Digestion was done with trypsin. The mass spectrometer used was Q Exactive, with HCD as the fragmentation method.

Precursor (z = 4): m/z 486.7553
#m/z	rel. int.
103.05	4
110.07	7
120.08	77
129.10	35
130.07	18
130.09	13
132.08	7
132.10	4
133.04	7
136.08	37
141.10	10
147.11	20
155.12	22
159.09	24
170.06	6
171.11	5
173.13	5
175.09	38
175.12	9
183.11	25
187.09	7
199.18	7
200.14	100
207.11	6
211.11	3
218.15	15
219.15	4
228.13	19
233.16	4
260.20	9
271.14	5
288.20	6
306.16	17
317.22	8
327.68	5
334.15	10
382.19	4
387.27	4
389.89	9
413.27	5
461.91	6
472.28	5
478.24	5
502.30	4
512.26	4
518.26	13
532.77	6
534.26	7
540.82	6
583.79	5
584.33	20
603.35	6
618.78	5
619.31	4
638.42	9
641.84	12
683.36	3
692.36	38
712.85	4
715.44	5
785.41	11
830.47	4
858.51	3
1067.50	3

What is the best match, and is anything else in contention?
{"NIFWTDSHLDRIEVAK": "confident, 99%"}

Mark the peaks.
200.14	a2
120.08	Imm-F
692.36	y12++
129.10	y1-H2O
159.09	Imm-W
147.11	y1
584.33	y10++
228.13	b2
306.16	int. FW-CO
218.15	y2
130.09	y1-NH3
641.84	y11++
785.41	y13++
334.15	int. FW
389.89	y10+++
317.22	y3
110.07	Imm-H
461.91	y12+++
540.82	y9++
171.11	int. VA
472.28	y8++
715.44	y6
830.47	y7
683.36	y12-H2O++
211.11	b2-NH3

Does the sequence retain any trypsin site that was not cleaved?
Missed cleavage count: 1; located after R11.

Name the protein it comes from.
Nidogen 1 (NID1, A0ABI7YTU5), residues 1031 to 1046.

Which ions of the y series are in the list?
y1, y2, y3, y6, y7, y8, y9, y10, y11, y12 and y13.

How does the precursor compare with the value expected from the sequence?
The m/z calculates to 486.7548, so the error is +1.0 ppm.